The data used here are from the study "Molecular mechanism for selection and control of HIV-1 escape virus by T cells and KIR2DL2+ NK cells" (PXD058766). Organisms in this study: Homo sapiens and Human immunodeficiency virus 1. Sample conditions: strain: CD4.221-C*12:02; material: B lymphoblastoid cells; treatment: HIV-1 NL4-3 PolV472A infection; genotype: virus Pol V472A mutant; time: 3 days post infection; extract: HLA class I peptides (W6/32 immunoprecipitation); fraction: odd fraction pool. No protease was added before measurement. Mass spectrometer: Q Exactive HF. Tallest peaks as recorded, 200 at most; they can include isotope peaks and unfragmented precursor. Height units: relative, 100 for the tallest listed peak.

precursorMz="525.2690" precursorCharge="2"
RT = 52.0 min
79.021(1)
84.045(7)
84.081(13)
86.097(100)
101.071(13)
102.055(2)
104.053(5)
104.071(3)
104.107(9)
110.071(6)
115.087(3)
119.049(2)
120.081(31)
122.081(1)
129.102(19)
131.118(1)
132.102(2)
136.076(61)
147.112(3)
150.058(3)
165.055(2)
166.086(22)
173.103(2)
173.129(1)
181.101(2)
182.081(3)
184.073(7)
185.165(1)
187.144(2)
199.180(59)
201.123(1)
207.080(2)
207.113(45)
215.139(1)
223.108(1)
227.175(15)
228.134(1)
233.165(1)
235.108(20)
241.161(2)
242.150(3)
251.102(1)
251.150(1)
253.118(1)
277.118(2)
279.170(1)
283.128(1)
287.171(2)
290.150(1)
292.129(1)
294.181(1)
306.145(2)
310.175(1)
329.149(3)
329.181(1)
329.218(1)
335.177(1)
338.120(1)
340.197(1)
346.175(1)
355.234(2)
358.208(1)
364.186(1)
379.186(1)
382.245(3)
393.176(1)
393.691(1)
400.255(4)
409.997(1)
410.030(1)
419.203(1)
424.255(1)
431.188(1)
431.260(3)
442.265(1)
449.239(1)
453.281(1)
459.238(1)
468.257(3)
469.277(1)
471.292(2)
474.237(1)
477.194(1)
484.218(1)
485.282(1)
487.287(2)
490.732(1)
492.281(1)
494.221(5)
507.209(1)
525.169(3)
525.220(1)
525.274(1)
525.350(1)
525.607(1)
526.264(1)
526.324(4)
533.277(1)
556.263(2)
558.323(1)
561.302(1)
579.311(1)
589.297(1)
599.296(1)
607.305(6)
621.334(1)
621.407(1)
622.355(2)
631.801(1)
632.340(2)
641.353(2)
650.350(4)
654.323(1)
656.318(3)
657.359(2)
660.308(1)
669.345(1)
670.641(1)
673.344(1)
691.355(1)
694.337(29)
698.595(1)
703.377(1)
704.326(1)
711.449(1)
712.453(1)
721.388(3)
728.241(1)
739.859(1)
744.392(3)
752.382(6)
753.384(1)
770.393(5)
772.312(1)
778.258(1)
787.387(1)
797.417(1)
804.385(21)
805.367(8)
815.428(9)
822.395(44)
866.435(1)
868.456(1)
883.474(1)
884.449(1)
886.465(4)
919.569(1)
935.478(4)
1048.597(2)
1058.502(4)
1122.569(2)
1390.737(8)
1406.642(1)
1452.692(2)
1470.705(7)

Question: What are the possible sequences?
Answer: YAASKLSYF
Assignment confidence: 0.99

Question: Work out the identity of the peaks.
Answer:
84.081,immonium K-NH3
86.097,immonium L/I
120.081,immonium F
136.076,immonium Y
166.086,y1
173.129,internal LS-CO
201.123,internal LS
207.113,a2
223.108,internal SY-CO
235.108,b2
251.102,internal SY
287.171,internal ASK
306.145,b3
329.149,y2
329.181,y5++
329.218,internal SKL
358.208,internal AASK
364.186,y6-NH3++
393.176,b4
400.255,internal ASKL
492.281,internal KLSY
657.359,y5
703.377,b7-H2O
721.388,b7
744.392,y6
797.417,y7-H2O
815.428,y7
866.435,b8-H2O
868.456,y8-H2O
884.449,b8
886.465,y8
Likely co-fragmented peptide: IIQSIRMGM/2 at m/z 524.79, with y1 150.058, y2 207.080, b2 227.175, y3 338.120, b3 355.234, b4 442.265, y4 494.221, y5 607.305, y6 694.337, b6 711.449, y7 822.395, y8 935.478